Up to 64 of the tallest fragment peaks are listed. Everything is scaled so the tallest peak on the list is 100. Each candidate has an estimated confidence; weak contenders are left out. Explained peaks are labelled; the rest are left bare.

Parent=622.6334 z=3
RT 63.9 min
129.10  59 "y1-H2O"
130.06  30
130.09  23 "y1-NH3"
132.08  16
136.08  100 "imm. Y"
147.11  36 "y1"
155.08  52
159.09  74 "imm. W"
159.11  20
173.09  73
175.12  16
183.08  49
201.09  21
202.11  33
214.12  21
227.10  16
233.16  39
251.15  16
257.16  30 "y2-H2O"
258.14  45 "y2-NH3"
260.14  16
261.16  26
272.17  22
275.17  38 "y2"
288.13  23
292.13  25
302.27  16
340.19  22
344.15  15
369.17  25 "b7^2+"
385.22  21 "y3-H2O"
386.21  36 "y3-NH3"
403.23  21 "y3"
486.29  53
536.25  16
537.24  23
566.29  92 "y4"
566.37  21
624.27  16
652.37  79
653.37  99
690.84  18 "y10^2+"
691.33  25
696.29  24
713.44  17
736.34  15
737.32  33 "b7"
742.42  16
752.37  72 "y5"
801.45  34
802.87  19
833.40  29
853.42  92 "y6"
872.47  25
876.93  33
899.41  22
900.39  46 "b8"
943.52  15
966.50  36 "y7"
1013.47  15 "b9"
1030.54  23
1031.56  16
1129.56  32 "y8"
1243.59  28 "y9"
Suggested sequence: [Carbamyl]-ASGNIHNYLTWYQQK (prob. 0.75)

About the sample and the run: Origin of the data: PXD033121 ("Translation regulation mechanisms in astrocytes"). Species: Mus musculus. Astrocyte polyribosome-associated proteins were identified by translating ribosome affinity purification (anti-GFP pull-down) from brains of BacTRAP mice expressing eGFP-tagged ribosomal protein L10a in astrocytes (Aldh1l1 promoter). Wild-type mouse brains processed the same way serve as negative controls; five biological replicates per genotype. Proteins were proteolysed with trypsin. Mass spectrometer Q Exactive HF, fragmentation HCD.